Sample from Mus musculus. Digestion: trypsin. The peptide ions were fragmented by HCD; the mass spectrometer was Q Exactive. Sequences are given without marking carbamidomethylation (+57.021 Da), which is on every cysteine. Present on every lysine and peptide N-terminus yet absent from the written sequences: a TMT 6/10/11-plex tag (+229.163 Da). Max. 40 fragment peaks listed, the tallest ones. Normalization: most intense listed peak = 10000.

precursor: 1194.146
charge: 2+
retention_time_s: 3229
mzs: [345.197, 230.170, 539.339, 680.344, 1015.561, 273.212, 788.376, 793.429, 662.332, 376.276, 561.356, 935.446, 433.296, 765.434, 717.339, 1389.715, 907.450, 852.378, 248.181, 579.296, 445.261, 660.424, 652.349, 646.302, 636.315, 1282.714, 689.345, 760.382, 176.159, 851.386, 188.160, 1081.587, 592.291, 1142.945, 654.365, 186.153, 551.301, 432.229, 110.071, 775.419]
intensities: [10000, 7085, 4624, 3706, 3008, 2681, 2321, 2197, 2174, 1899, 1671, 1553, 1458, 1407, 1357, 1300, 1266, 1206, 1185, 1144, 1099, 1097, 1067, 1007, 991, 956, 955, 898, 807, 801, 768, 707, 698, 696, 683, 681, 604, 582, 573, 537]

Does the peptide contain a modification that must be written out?
Yes. Modification list: deamidation on N1.

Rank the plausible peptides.
- N(+0.98)SFTIPSQPGIPEEVGAGK (99%)

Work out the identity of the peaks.
376.276 y1 | 433.296 y2 | 561.356 y4 | 660.424 y5 | 1015.561 y8 | 1282.714 y11 | 345.197 b1 | 432.229 b2 | 579.296 b3 | 680.344 b4 | 793.429 b5 | 662.332 b4-H2O | 775.419 b5-H2O | 551.301 a3 | 652.349 a4 | 765.434 a5 | 230.170 whole tag

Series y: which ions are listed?
y1, y2, y4, y5, y8 and y11.

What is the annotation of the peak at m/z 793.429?
m/z 793.429 is labelled b5, which refers to the first 5 residues (NSFTI), charge 1+.

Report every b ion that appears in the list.
b1, b2, b3, b4 and b5.